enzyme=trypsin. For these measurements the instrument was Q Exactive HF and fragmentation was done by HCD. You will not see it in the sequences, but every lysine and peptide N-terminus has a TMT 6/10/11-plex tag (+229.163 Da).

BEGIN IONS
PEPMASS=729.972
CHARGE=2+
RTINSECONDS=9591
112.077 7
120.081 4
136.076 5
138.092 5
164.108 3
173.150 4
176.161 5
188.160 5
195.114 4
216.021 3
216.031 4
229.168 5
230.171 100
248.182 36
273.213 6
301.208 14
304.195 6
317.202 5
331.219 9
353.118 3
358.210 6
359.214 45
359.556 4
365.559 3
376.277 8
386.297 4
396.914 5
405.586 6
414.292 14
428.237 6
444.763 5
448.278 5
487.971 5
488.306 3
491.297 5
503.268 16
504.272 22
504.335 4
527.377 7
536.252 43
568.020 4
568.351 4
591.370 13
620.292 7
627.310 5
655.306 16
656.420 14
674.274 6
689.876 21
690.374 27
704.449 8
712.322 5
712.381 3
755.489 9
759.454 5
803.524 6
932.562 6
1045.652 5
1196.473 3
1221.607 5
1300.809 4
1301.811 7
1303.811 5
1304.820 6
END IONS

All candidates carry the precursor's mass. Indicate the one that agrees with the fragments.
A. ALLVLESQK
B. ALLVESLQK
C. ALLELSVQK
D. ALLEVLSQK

Option D. b and y ions matched in the spectrum: 8 for A, 9 for B, 9 for C and 12 for D.

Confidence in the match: firm, 99%
Peak identities: intact tag = 230.171 | a1 = 273.213 | b1 = 301.208 | y1 = 376.277 | a2 = 386.297 | b2 = 414.292 | y2 = 504.335 | b3 = 527.377 | y3 = 591.370 | b4 = 656.420 | y4 = 704.449 | b5 = 755.489 | y5 = 803.524 | y6 = 932.562 | y7 = 1045.652